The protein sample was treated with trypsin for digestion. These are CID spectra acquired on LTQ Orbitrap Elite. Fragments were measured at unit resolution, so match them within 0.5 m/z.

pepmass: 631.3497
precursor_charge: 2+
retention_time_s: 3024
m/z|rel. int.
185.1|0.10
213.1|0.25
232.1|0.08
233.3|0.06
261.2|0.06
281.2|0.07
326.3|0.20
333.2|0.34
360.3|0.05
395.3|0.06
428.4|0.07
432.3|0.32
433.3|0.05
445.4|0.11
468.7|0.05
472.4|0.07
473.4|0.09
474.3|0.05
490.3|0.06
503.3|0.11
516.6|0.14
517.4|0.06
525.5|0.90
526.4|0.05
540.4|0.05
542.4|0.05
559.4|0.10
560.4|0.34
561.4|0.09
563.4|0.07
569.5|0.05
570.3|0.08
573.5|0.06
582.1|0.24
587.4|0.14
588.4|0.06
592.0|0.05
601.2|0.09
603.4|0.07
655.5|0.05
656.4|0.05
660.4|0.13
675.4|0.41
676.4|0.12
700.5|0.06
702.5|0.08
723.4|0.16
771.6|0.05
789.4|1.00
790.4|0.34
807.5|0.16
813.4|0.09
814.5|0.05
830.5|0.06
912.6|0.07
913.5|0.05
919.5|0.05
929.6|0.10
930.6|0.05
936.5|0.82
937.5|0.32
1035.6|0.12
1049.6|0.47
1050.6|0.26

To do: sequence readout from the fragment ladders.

Precursor at m/z 631.3497 and 2+, hence neutral mass 1260.685 Da.

Start at 19.018 (water plus a proton) and follow the y series from the C-terminus:
y2 232.1: +213.1 = a gap that fits G + R, or N + V (order open)
y3 333.2: +101.1 = T
y4 432.3: +99.1 = V
y5 503.3: +71.0 = A
y6 560.4: +57.1 = G
y7 675.4: +115.0 = D
y8 789.4: +114.0 = N
y9 936.5: +147.1 = F
y10 1049.6: +113.1 = L/I
What is left from the last y ion to MH+: 212.1 = a gap that fits D + P, or L/I + V (order open)

b series, read from the N-terminus, beginning at a proton (1.007):
b2 213.1: +212.1 = a gap that fits D + P, or L/I + V (order open)
b3 326.3: +113.2 = L/I
b4 473.4: +147.1 = F
b5 587.4: +114.0 = N
b6 702.5: +115.1 = D
b(n) 830.5: +128.0 = a gap that fits K/Q, or A + G (order open)
b(n) 929.6: +99.1 = V
Going from the last b ion to the whole peptide (MH+ minus water): 314.1 = a gap that fits K/Q + W (order open)

Partial sequence: [gap 212.1]LFNDGAVT[gap 213.1]. Mass does not tell L from I, so L stands for either.

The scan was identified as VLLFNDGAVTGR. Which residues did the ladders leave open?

- VL: calculated 212.152, observed 212.1
- GR: calculated 213.123, observed 213.1
Total: 1260.683 Da calculated, 1260.685 Da from the precursor.

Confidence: confident, 99%
Identified fragments:
185.1 a_2
213.1 b_2
232.1 y_2
326.3 b_3
333.2 y_3
395.3 y_8^2+
432.3 y_4
433.3 y_4 13C
445.4 a_4
473.4 b_4
503.3 y_5
525.5 y_10^2+
542.4 y_6-H2O
559.4 a_5
560.4 y_6
561.4 y_6 13C
569.5 b_5-H2O
570.3 b_5-NH3
582.1 y_11^2+
587.4 b_5
588.4 b_5 13C
675.4 y_7
676.4 y_7 13C
702.5 b_6
789.4 y_8
790.4 y_8 13C
813.4 b_8-NH3
814.5 b_8-NH3 13C
830.5 b_8
912.6 b_9-NH3
913.5 b_9-NH3 13C
919.5 y_9-NH3
929.6 b_9
930.6 b_9 13C
936.5 y_9
937.5 y_9 13C
1049.6 y_10
1050.6 y_10 13C